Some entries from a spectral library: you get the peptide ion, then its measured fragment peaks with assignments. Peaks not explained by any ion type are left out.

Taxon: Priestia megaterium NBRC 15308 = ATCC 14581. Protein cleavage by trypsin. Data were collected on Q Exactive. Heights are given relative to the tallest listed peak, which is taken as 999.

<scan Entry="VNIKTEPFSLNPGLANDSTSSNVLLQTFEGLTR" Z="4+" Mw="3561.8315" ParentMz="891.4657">
<productMz>245.129 249.123 259.140 268.165 276.166 277.118 314.149 327.203 332.161 334.139 339.202 389.252 429.248 446.272 453.248 499.771 557.303 559.289 568.271 575.313 667.373 685.389 722.383 823.429 933.477 934.466 951.488 998.528 1016.539 1046.568 1064.574 1129.619 1160.638 1177.658 1226.641 1243.667 1276.720 1477.799 1564.832</productMz>
<rel_int>87 38 62 131 267 55 110 79 65 51 106 74 42 999 118 35 103 130 272 412 103 238 681 979 288 428 785 154 171 273 801 127 77 637 62 262 86 34 49</rel_int>
<ion>"int PF" "int TF" "y2-NH3" "int PGL" "y2" "int FE" "int PFS-H2O" "b3" "int PFS" "int FEG" "int PGLA" "y3" "y4-NH3" "y4" "int PGLAN" "b9-H2O^2+" "y5-H2O" "int PFSLN" "int PGLAND" "y5" "b6-H2O" "b6" "y6" "y7" "y8-H2O" "y17^2+" "y8" "b9-H2O" "b9" "y9-H2O" "y9" "b10" "y10-NH3" "y10" "b11-NH3" "b11" "y11" "y13" "y14"</ion>
</scan>
Conf.: 99%